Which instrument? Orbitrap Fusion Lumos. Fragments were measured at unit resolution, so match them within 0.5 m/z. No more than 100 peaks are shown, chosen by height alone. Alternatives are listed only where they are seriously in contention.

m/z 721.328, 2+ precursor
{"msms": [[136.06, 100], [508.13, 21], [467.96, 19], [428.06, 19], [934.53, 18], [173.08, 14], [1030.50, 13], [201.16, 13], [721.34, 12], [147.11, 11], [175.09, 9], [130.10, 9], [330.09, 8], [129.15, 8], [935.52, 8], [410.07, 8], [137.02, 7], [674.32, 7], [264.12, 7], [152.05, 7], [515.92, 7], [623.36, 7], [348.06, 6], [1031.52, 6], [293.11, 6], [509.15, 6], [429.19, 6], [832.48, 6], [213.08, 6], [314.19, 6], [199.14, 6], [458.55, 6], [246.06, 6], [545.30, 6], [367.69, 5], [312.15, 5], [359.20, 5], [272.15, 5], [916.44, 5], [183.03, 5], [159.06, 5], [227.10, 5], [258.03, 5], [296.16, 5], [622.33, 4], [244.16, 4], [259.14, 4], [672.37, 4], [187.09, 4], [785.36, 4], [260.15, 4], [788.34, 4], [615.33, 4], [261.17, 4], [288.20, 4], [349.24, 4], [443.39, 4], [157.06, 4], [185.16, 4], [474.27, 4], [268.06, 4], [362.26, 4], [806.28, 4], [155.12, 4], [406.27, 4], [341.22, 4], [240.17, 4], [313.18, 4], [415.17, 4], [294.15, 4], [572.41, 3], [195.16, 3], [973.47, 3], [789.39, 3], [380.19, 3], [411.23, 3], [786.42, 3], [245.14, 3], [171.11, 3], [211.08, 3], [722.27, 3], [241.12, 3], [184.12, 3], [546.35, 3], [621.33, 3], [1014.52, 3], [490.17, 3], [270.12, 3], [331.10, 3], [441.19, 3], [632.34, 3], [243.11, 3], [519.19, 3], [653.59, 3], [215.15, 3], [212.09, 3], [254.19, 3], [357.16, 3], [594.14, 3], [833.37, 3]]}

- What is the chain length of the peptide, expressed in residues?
  A total of 13 residues.

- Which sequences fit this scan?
  LSLGS(+79.97)DDEADLVK [99%]

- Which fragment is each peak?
  147.11 [y(1)+]; 246.06 [y(2)+]; 359.20 [y(3)+]; 474.27 [y(4)+]; 545.30 [y(5)+]; 674.32 [y(6)+]; 201.16 [b(2)+]; 314.19 [b(3)+]; 129.15 [y(1)-H2O+]; 130.10 [y(1)-NH3+]; 973.47 [y(9)-H3PO4+]; 1030.50 [y(10)-H3PO4+]; 183.03 [b(2)-H2O+]; 296.16 [b(3)-H2O+]; 173.08 [a(2)+]; 1031.52 [y(10)-H3PO4+ M+1]

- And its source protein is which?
  Cortactin-binding protein 2 (Cttnbp2, B9EJA2), residues 1506 to 1518.

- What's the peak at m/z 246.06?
  m/z 246.06 is identified as y(2)+, representing the last 2 residues (VK), charge 1+.